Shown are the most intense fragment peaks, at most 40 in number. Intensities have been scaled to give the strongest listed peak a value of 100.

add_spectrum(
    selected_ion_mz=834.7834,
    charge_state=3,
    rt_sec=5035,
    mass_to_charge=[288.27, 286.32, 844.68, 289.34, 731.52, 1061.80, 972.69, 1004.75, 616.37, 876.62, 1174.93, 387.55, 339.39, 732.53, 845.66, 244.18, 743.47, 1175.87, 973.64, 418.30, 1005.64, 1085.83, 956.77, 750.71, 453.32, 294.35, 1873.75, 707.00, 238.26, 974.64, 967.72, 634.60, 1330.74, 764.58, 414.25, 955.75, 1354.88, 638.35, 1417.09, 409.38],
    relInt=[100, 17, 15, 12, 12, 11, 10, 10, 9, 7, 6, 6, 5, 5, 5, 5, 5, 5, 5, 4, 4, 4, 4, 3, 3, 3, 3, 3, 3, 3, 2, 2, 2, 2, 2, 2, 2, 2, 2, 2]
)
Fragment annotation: 288.27 [y2 +LR]; 387.55 [y3 +V]; 616.37 [y5 +ND]; 731.52 [y6 +D]; 844.68 [y7 +L]; 972.69 [y8 +Q]; 1085.83 [y9 +L]; 418.30 [b1 +(itraq8)-L]; 634.60 [b3 +SE]; 876.62 [b5 +EL]; 1004.75 [b6 +Q]; 1061.80 [b7 +G]; 1174.93 [b8 +L]; 955.75 [y8-NH3]; 732.53 [y6 iso1]; 845.66 [y7 iso1]; 973.64 [y8 iso1]; 1005.64 [b6 iso1]; 1175.87 [b8 iso1]
Top hit: (itraq8)-LSEELQGLDQLQLDNDVLR (prob. 99%)
Mods: an iTRAQ 8-plex tag on the N-terminus; Formula: C100[13C]7H180N29[15N]O38; Monoisotopic mass: 2501.3280 Da; Error: +0.1 ppm; Share of listed intensity explained: 72%; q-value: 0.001; From protein: Upstream stimulatory factor 1 (Usf1, Q5HZX6); Location: 261-279

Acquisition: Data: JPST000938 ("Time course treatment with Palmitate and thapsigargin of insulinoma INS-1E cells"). Taxonomy: Rattus rattus. For digestion, trypsin was used. The fragmentation method was CID, and the measurements were made on LTQ Orbitrap Velos. Fragment m/z values are accurate only to about 0.5.